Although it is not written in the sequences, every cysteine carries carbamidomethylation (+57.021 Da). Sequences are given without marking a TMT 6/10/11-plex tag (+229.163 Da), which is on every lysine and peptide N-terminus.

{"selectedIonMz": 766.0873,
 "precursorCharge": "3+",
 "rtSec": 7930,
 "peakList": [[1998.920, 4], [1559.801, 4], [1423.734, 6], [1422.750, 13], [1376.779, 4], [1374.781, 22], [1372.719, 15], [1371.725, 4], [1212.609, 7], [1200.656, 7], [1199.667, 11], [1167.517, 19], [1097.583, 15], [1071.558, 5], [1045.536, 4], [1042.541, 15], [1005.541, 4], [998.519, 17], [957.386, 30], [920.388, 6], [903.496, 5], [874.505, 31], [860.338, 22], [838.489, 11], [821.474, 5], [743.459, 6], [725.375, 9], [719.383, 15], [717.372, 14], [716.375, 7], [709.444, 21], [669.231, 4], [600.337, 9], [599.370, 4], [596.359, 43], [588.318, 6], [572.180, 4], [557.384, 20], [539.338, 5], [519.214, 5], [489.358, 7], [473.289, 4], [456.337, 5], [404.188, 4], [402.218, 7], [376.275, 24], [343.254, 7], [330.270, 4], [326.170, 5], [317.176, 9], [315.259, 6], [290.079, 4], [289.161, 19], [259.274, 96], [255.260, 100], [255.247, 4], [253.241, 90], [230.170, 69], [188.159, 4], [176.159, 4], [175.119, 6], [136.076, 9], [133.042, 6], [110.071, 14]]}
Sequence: GDKDPLDVCEIGYK (very strong, 99%)
Modifications: only the fixed ones
Elemental formula: C93[13C]12H169N20[15N]3O31S
Calculated monoisotopic mass: 2295.2389 Da
Precursor mass error: +0.5 ppm
Share of listed intensity explained: 32%
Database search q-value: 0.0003
Peak labels: 376.275 [y1], 539.338 [y2], 596.359 [y3], 709.444 [y4], 838.489 [y5], 998.519 [y6], 1097.583 [y7], 1212.609 [y8], 1422.750 [y10], 1005.541 [y13++], 402.218 [b2], 874.505 [b4], 1199.667 [b7], 600.337 [b7++], 326.170 [internal-DPL], 588.318 [internal-DKD], 133.042 [immonium C(cam)], 136.076 [immonium Y], 230.170 [whole tag]
Likely also present: IITWCTYHKDDPLPPEDDDNR (4+), giving 175.119 [y1], 289.161 [y2], 404.188 [y3], 456.337 [b2], 519.214 [y4], 557.384 [b3], 860.338 [y7], 903.496 [b5], 957.386 [y8]

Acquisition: The sample derives from Mytilus galloprovincialis. The protein sample was treated with trypsin for digestion. Instrument = LTQ Orbitrap Elite.